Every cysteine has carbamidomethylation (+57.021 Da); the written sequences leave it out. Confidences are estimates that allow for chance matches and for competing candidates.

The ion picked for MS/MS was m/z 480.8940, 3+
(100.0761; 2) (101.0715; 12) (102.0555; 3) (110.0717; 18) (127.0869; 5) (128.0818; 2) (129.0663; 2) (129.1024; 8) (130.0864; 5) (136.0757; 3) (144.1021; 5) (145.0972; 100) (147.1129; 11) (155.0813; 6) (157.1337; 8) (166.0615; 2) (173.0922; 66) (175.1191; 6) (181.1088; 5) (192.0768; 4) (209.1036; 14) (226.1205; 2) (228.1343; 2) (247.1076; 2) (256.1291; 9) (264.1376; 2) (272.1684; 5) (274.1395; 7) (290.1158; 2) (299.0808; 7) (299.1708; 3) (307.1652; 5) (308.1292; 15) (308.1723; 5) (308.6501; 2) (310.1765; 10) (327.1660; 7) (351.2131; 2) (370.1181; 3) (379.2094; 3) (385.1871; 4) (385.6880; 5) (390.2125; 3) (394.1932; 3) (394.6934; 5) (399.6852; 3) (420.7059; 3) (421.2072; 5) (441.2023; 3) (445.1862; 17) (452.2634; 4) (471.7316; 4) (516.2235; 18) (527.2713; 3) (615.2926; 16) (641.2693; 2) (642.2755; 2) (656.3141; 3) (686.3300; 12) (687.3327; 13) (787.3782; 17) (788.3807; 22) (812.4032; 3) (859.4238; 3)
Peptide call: AHSSM(ox)VGVEHSQR
Estimated confidence: fairly high, 90%
Mods: oxidation on M5 | Elemental formula: C57H93N21O21S | Explained intensity: 13% | Cleavages seen: 6 of 12 | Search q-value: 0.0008 | Organism: Caenorhabditis elegans | Measured neutral mass: 1439.660 Da | Residues the ladder does not order: A1-H2, S3-V6, G7-V8, S11-Q12
Assignments: y1+ = 175.12; y3+ = 390.21; y4+ = 527.27; y4++ = 264.14; y5+ = 656.31; y7+ = 812.40; b2+ = 209.10; a2+ = 181.11; imm Q = 101.07; imm E = 102.06; imm H = 110.07

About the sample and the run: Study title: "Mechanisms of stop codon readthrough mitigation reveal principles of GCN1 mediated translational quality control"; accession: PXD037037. Organisms in this study: Caenorhabditis elegans and Homo sapiens. The study examines how metazoan cells clear proteins made by stop codon readthrough into the 3′UTR, involving the BAG6 chaperone complex and the ribosome collision sensor GCN1. Proteomics covers affinity pull-downs (GFP-Trap interactome and mRNA pull-down of a YFP reporter) from C. elegans and samples from human HEK293 cells. Proteins were digested with trypsin. The instrument in this experiment was Q Exactive HF; ions were fragmented by HCD.